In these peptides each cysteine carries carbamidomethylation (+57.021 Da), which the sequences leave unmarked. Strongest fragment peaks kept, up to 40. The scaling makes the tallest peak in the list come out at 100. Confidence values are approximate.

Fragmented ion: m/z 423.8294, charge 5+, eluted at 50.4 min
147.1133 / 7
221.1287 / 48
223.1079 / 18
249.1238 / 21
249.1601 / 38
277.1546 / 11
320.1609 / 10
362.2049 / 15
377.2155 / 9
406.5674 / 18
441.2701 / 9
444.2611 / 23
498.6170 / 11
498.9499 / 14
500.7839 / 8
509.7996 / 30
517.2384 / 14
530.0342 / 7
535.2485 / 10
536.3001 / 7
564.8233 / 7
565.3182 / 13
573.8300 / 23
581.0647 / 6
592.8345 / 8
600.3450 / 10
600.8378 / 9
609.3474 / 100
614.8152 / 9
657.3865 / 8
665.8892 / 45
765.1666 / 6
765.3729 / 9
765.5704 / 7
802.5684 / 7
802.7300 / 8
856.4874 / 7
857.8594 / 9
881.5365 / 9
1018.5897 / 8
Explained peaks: {"y1": 147.1133, "a2": 221.1287, "b2": 249.1238, "int(YL-CO)": 249.1601, "int(YL)": 277.1546, "b3": 320.1609, "y4": 362.2049, "y11 3+": 406.5674, "y8 2+": 441.2701, "y12 3+": 444.2611, "y13 3+": 498.6170, "y13 3+ 13C": 498.9499, "y9 2+": 509.7996, "b5-H2O": 517.2384, "b5": 535.2485, "y10-H2O 2+": 564.8233, "y10-NH3 2+": 565.3182, "y10 2+": 573.8300, "y11-H2O 2+": 600.3450, "y11-NH3 2+": 600.8378, "y11 2+": 609.3474, "y12 2+": 665.8892, "y8": 881.5365, "y9": 1018.5897}
Assignment: TFANTSYLAQHLRIHSGAK (prob. 0.99)
Mods: none; Error: +4.0 ppm

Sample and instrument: The sample was sourced from Homo sapiens. Experimental condition: strain: U2OS; extract: His10-SUMO-2 conjugate purification (denaturing). Digestion of the proteins employed trypsin. Fragmentation mode: HCD.